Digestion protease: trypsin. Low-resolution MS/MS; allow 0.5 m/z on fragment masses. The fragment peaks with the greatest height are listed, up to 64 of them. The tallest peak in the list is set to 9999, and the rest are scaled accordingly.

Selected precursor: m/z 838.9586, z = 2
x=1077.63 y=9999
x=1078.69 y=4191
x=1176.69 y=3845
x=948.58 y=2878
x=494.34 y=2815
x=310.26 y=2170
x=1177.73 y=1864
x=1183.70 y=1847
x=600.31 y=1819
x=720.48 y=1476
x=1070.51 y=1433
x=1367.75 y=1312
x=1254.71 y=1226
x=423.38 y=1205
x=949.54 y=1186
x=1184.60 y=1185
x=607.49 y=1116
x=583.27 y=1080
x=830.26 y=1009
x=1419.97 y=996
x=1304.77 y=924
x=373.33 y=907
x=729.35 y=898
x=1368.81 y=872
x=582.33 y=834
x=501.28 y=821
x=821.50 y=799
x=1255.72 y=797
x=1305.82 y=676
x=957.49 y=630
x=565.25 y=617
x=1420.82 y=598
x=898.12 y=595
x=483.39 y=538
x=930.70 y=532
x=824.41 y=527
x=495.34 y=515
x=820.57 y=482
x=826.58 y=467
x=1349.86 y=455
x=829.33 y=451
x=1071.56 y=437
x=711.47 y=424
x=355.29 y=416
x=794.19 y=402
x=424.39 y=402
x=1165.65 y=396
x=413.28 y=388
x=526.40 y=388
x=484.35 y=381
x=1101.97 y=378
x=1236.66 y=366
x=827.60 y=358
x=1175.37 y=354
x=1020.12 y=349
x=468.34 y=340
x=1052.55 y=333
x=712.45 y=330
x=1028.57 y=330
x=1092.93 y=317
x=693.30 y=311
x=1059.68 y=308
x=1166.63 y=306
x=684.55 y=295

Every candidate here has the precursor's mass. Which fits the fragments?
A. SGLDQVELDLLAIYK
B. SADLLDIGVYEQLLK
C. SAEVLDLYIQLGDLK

A fits best. Compare the matched b and y ions: 19 for A, 6 for B and 2 for C.

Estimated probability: 0.99
Marked peaks: 310.26 is y(2), 355.29 is b(4)-H2O, 373.33 is b(4), 423.38 is y(3), 424.39 is y(3) M+1, 483.39 is b(5)-H2O, 494.34 is y(4), 495.34 is y(4) M+1, 501.28 is b(5), 582.33 is b(6)-H2O, 583.27 is b(6)-NH3, 600.31 is b(6), 607.49 is y(5), 711.47 is b(7)-H2O, 720.48 is y(6), 729.35 is b(7), 824.41 is b(8)-H2O, 830.26 is p-H2O(2+), 930.70 is y(8)-H2O, 948.58 is y(8), 949.54 is y(8) M+1, 957.49 is b(9), 1052.55 is b(10)-H2O, 1059.68 is y(9)-H2O, 1070.51 is b(10), 1071.56 is b(10) M+1, 1077.63 is y(9), 1078.69 is y(9) M+1, 1165.65 is b(11)-H2O, 1176.69 is y(10), 1177.73 is y(10) M+1, 1183.70 is b(11), 1184.60 is b(11) M+1, 1236.66 is b(12)-H2O, 1254.71 is b(12), 1255.72 is b(12) M+1, 1304.77 is y(11), 1305.82 is y(11) M+1, 1349.86 is b(13)-H2O, 1367.75 is b(13), 1368.81 is b(13) M+1, 1419.97 is y(12), 1420.82 is y(12) M+1